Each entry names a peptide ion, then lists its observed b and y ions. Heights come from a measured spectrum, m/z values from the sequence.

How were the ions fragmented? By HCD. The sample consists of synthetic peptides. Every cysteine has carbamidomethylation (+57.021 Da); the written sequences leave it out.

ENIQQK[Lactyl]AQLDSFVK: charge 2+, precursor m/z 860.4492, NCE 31
147.113 ; intensité 60 [y1]
244.093 ; intensité 100 [b2]
246.181 ; intensité 4 [y2]
357.177 ; intensité 54 [b3]
393.250 ; intensité 5 [y3]
480.282 ; intensité 36 [y4]
563.299 ; intensité 4 [b9++]
595.309 ; intensité 20 [y5]
618.335 ; intensité 3 [y10++]
664.328 ; intensité 1 [b11++]
708.393 ; intensité 16 [y6]
795.928 ; intensité 5 [y13++]
813.410 ; intensité 9 [b6]
836.451 ; intensité 2 [y7]
907.488 ; intensité 36 [y8]
1012.506 ; intensité 2 [b8]
1107.604 ; intensité 9 [y9]
1235.663 ; intensité 19 [y10]
1363.722 ; intensité 15 [y11]

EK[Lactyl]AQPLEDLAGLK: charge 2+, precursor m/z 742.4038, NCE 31
147.113 ; intensité 11 [y1]
260.197 ; intensité 3 [y2]
317.218 ; intensité 6 [y3]
330.166 ; intensité 36 [b2]
370.203 ; intensité 1 [b6++]
388.255 ; intensité 6 [y4]
401.203 ; intensité 21 [b3]
429.750 ; intensité 1 [y8++]
478.277 ; intensité 8 [y9++]
492.238 ; intensité 1 [b8++]
501.340 ; intensité 7 [y5]
529.262 ; intensité 4 [b4]
577.824 ; intensité 2 [y11++]
584.298 ; intensité 1 [b10++]
616.366 ; intensité 10 [y6]
745.409 ; intensité 14 [y7]
858.493 ; intensité 4 [y8]
955.546 ; intensité 100 [y9]
1083.604 ; intensité 6 [y10]
1096.552 ; intensité 2 [b9]
1154.642 ; intensité 22 [y11]
1167.589 ; intensité 1 [b10]

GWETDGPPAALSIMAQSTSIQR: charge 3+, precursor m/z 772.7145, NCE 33
175.119 ; intensité 64 [y1]
244.108 ; intensité 73 [b2]
303.178 ; intensité 15 [y2]
373.151 ; intensité 15 [b3]
416.262 ; intensité 8 [y3]
503.294 ; intensité 41 [y4]
604.341 ; intensité 34 [y5]
691.373 ; intensité 69 [y6]
819.432 ; intensité 69 [y7]
835.948 ; intensité 28 [y16++]
890.469 ; intensité 91 [y8]
982.427 ; intensité 7 [b10]
1021.510 ; intensité 100 [y9]
1095.510 ; intensité 7 [b11]
1134.594 ; intensité 18 [y10]
1182.543 ; intensité 10 [b12]
1221.626 ; intensité 43 [y11]
1334.710 ; intensité 9 [y12]
1405.747 ; intensité 9 [y13]
1573.837 ; intensité 9 [y15]

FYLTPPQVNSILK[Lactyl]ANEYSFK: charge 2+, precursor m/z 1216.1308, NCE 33
147.113 ; intensité 27 [y1]
294.181 ; intensité 30 [y2]
311.139 ; intensité 100 [b2]
381.213 ; intensité 39 [y3]
424.223 ; intensité 20 [b3]
525.271 ; intensité 9 [b4]
544.277 ; intensité 26 [y4]
673.319 ; intensité 12 [y5]
787.362 ; intensité 18 [y6]
858.399 ; intensité 37 [y7]
905.473 ; intensité 10 [y15++]
953.999 ; intensité 89 [y16++]
1058.515 ; intensité 35 [y8]
1171.599 ; intensité 43 [y9]
1371.715 ; intensité 13 [y11]
1485.758 ; intensité 23 [y12]
1584.827 ; intensité 16 [y13]
1809.938 ; intensité 15 [y15]
1906.991 ; intensité 26 [y16]

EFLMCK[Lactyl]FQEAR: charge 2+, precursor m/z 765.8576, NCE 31
175.119 ; intensité 82 [y1]
246.156 ; intensité 45 [y2]
277.118 ; intensité 100 [b2]
375.199 ; intensité 35 [y3]
390.202 ; intensité 36 [b3]
503.257 ; intensité 39 [y4]
521.243 ; intensité 4 [b4]
578.762 ; intensité 2 [b8++]
650.326 ; intensité 57 [y5]
681.273 ; intensité 1 [b5]
850.442 ; intensité 51 [y6]
881.390 ; intensité 2 [b6]
1010.472 ; intensité 1 [y7]
1254.597 ; intensité 1 [y9]

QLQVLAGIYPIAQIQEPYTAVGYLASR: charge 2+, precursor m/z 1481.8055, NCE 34
175.119 ; intensité 22 [y1]
242.150 ; intensité 56 [b2]
262.151 ; intensité 13 [y2]
333.188 ; intensité 15 [y3]
370.208 ; intensité 89 [b3]
446.272 ; intensité 20 [y4]
469.277 ; intensité 41 [b4]
582.361 ; intensité 26 [b5]
609.336 ; intensité 12 [y5]
666.357 ; intensité 40 [y6]
710.420 ; intensité 29 [b7]
765.425 ; intensité 19 [y7]
823.504 ; intensité 11 [b8]
836.462 ; intensité 20 [y8]
937.510 ; intensité 10 [y9]
1197.626 ; intensité 100 [y11]
1326.669 ; intensité 15 [y12]
1454.727 ; intensité 28 [y13]
1567.812 ; intensité 12 [y14]
1695.870 ; intensité 9 [y15]
1766.907 ; intensité 16 [y16]
1977.044 ; intensité 36 [y18]

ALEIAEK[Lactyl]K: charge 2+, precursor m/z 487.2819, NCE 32
147.113 ; intensité 17 [y1]
185.128 ; intensité 100 [b2]
274.158 ; intensité 6 [y4++]
314.171 ; intensité 33 [b3]
330.700 ; intensité 2 [y5++]
347.229 ; intensité 50 [y2]
414.229 ; intensité 2 [b7++]
427.255 ; intensité 4 [b4]
451.763 ; intensité 5 [y7++]
476.271 ; intensité 25 [y3]
498.292 ; intensité 3 [b5]
547.309 ; intensité 73 [y4]
660.393 ; intensité 70 [y5]
789.435 ; intensité 81 [y6]
902.519 ; intensité 2 [y7]

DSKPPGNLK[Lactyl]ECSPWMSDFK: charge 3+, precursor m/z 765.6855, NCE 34
147.113 ; intensité 28 [y1]
203.066 ; intensité 5 [b2]
294.181 ; intensité 28 [y2]
331.161 ; intensité 3 [b3]
409.208 ; intensité 4 [y3]
455.710 ; intensité 4 [y7++]
496.240 ; intensité 18 [y4]
627.281 ; intensité 20 [y5]
696.331 ; intensité 14 [b7]
809.415 ; intensité 17 [b8]
813.360 ; intensité 15 [y6]
900.408 ; intensité 100 [b15++]
910.413 ; intensité 50 [y7]
997.445 ; intensité 14 [y8]
1009.531 ; intensité 6 [b9]
1138.574 ; intensité 5 [b10]

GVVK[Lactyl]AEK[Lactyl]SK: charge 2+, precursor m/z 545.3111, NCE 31
147.113 ; intensité 7 [y1]
157.097 ; intensité 51 [b2]
234.145 ; intensité 16 [y2]
256.166 ; intensité 17 [b3]
317.674 ; intensité 1 [y5++]
328.684 ; intensité 1 [b6++]
417.732 ; intensité 24 [y6++]
434.261 ; intensité 22 [y3]
456.282 ; intensité 6 [b4]
467.266 ; intensité 43 [y7++]
516.800 ; intensité 1 [y8++]
527.319 ; intensité 3 [b5]
563.304 ; intensité 26 [y4]
634.341 ; intensité 100 [y5]
656.361 ; intensité 1 [b6]
834.457 ; intensité 74 [y6]
856.477 ; intensité 1 [b7]
933.525 ; intensité 44 [y7]
943.509 ; intensité 1 [b8]

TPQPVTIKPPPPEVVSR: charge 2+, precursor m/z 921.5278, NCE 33
175.119 ; intensité 4 [y1]
199.108 ; intensité 2 [b2]
327.166 ; intensité 3 [b3]
424.219 ; intensité 2 [b4]
460.288 ; intensité 3 [y4]
489.274 ; intensité 4 [y9++]
523.287 ; intensité 6 [b5]
553.322 ; intensité 1 [y10++]
624.335 ; intensité 4 [b6]
660.388 ; intensité 1 [y12++]
737.419 ; intensité 4 [b7]
758.448 ; intensité 6 [y14++]
783.436 ; intensité 3 [y7]
865.514 ; intensité 4 [b8]
871.004 ; intensité 1 [y16++]
880.489 ; intensité 9 [y8]
962.567 ; intensité 1 [b9]
977.541 ; intensité 100 [y9]
1105.636 ; intensité 21 [y10]
1218.720 ; intensité 7 [y11]
1319.768 ; intensité 12 [y12]
1418.837 ; intensité 3 [y13]
1515.889 ; intensité 12 [y14]
1643.948 ; intensité 2 [y15]

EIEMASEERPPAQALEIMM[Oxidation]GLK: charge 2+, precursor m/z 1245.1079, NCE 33
147.113 ; intensité 70 [y1]
243.134 ; intensité 58 [b2]
260.197 ; intensité 29 [y2]
317.218 ; intensité 70 [y3]
372.177 ; intensité 61 [b3]
464.254 ; intensité 40 [y4]
503.217 ; intensité 19 [b4]
574.254 ; intensité 24 [b5]
595.294 ; intensité 30 [y5]
734.840 ; intensité 21 [b13++]
770.359 ; intensité 51 [b14++]
826.901 ; intensité 37 [b15++]
891.422 ; intensité 47 [b16++]
919.371 ; intensité 21 [b8]
1075.472 ; intensité 99 [b9]
1414.743 ; intensité 34 [y13]
1468.674 ; intensité 28 [b13]
1539.711 ; intensité 43 [b14]
1652.795 ; intensité 49 [b15]
1781.837 ; intensité 100 [b16]
1894.922 ; intensité 45 [b17]

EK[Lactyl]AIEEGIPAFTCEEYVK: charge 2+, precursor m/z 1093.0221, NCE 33
147.113 ; intensité 10 [y1]
330.166 ; intensité 69 [b2]
401.203 ; intensité 100 [b3]
409.245 ; intensité 10 [y3]
514.287 ; intensité 21 [b4]
538.287 ; intensité 13 [y4]
643.330 ; intensité 8 [b5]
667.330 ; intensité 16 [y5]
829.394 ; intensité 11 [b7]

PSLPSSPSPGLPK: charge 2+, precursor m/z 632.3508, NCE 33
147.113 ; intensité 8 [y1]
185.092 ; intensité 1 [b2]
244.166 ; intensité 100 [y2]
298.176 ; intensité 1 [b3]
395.229 ; intensité 1 [b4]
511.324 ; intensité 11 [y5]
598.356 ; intensité 32 [y6]
666.346 ; intensité 2 [b7]

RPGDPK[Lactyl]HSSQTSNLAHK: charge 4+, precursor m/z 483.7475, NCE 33
284.172 ; intensité 31 [y2]
355.209 ; intensité 27 [y3]
426.210 ; intensité 100 [b4]
430.722 ; intensité 8 [b7++]
468.293 ; intensité 13 [y4]
474.238 ; intensité 9 [b8++]
517.754 ; intensité 20 [b9++]
581.784 ; intensité 23 [b10++]
582.336 ; intensité 30 [y5]
632.307 ; intensité 12 [b11++]
669.368 ; intensité 19 [y6]
723.378 ; intensité 18 [b6]
770.416 ; intensité 9 [y7]